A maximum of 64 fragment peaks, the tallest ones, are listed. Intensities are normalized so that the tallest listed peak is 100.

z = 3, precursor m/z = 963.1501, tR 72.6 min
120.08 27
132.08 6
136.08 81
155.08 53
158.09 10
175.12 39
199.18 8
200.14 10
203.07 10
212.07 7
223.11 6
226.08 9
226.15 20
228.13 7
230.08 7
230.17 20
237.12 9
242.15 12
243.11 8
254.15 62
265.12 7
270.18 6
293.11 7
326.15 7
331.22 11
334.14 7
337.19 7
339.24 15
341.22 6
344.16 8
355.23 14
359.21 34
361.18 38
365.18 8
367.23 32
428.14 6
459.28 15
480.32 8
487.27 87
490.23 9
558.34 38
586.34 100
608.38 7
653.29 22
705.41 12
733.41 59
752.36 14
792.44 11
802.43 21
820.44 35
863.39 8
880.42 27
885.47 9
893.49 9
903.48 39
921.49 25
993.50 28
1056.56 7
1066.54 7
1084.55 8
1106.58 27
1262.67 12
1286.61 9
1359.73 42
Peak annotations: 175.12 -> y1 | 361.18 -> y3 | 490.23 -> y4 | 653.29 -> y5 | 752.36 -> y6 | 880.42 -> y7 | 993.50 -> y8 | 1106.58 -> y9 | 1262.67 -> y11 | 1359.73 -> y12 | 359.21 -> b1 | 487.27 -> b2 | 586.34 -> b3 | 733.41 -> b4 | 820.44 -> b5 | 921.49 -> b6 | 1084.55 -> b7 | 1286.61 -> b9 | 158.09 -> y1-17 | 344.16 -> y3-17 | 863.39 -> y7-17 | 802.43 -> b5-18 | 903.48 -> b6-18 | 1066.54 -> b7-18 | 331.22 -> a1 | 459.28 -> a2 | 558.34 -> a3 | 705.41 -> a4 | 792.44 -> a5 | 893.49 -> a6 | 1056.56 -> a7 | 155.08 -> internal-PG | 200.14 -> internal-QV-28 | 203.07 -> internal-SD | 228.13 -> internal-QV | 230.08 -> internal-DN | 237.12 -> internal-TY-28 | 242.15 -> internal-IQ | 243.11 -> internal-NQ | 254.15 -> internal-PGV | 265.12 -> internal-TY | 270.18 -> internal-GVL | 293.11 -> internal-YE | 341.22 -> internal-IQV | 355.23 -> internal-LIQ | 367.23 -> internal-PGVL | 480.32 -> internal-PGVLI | 608.38 -> internal-PGVLIQ | 120.08 -> imm F | 136.08 -> imm Y | 230.17 -> tag ion
Ranking:
  (tmt)-EQVFSTYSDNQPGVLIQVYEGER | 99%
Modifications: a TMT 6/10/11-plex tag on the N-terminus | Elemental formula: C125[13C]4H196N31[15N]O43 | Monoisotopic mass: 2886.4239 Da | Matched intensity: 91% | Bonds covered: 18 of 22 | Measured neutral mass: 2886.428 Da | Stretches of unproven order: S8-D9, N10-Q11, G13-V14, G21-E22

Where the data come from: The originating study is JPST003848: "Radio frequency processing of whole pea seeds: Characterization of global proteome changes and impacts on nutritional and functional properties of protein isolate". The analysed material came from Lathyrus oleraceus subsp. oleraceus. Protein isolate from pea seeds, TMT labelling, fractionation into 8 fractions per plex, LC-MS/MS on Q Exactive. Protein digestion was performed with trypsin. For these measurements the instrument was Q Exactive and fragmentation was done by HCD.